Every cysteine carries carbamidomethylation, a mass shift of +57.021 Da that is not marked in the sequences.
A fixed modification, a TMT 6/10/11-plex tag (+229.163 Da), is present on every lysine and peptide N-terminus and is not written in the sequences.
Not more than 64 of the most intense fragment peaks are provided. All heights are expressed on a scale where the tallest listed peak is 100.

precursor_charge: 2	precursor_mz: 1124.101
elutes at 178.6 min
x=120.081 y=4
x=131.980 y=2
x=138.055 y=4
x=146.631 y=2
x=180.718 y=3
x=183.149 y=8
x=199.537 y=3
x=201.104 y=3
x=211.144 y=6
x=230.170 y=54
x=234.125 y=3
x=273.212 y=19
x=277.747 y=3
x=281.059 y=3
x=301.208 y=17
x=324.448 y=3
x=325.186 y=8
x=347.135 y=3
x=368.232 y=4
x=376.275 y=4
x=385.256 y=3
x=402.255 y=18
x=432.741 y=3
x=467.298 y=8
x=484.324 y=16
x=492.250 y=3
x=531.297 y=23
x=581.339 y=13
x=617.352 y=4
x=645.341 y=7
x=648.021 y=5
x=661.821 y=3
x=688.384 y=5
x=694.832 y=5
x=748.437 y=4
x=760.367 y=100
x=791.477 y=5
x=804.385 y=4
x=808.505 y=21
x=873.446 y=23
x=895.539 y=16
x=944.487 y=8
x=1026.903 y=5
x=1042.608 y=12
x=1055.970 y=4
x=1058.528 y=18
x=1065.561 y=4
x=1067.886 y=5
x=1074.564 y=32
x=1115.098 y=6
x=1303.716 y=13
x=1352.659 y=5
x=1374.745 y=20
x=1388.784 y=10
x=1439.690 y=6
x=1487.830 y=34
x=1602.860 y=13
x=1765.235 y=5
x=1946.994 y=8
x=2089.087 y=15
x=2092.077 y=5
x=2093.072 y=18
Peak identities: y4 = 484.324 | y7 = 808.505 | y8 = 895.539 | y9 = 1042.608 | y11 = 1303.716 | y12 = 1374.745 | y13 = 1487.830 | y14 = 1602.860 | y17 = 1946.994 | b1 = 301.208 | b2 = 402.255 | b3 = 531.297 | b4 = 645.341 | b5 = 760.367 | b6 = 873.446 | b7 = 944.487 | b8 = 1058.528 | b10 = 1352.659 | b11 = 1439.690 | b17²⁺ = 1065.561 | y4-NH3 = 467.298 | y5-NH3 = 581.339 | y7-NH3 = 791.477 | a1 = 273.212 | precursor-H2O²⁺ = 1115.098 | internal-PL-CO = 183.149 | internal-PL = 211.144 | internal-PLN = 325.186 | immonium F = 120.081 | tag ion = 230.170
Peptide call: ATENDIANFFSPLNPIRV
Reliability: confident
Alternative assignments: none
Elemental formula: C99[13C]4H160N25[15N]O30 | Monoisotopic mass: 2246.1898 Da | Share of listed intensity explained: 74% | Bond coverage: 13 of 17 | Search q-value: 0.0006 | Protein match: Heterogeneous nuclear ribonucleoprotein H3 (HNRNPH3, P31942) | Taxon: Homo sapiens | Termini: one end was not made by the enzyme

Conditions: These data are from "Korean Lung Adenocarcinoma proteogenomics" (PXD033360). The specimen is from Homo sapiens. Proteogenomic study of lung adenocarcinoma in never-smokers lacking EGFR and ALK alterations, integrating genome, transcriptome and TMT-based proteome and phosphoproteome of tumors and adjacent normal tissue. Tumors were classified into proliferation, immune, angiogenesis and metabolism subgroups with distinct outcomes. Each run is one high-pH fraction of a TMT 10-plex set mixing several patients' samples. The digestion used trypsin. Note that the data were acquired on Q Exactive with HCD fragmentation.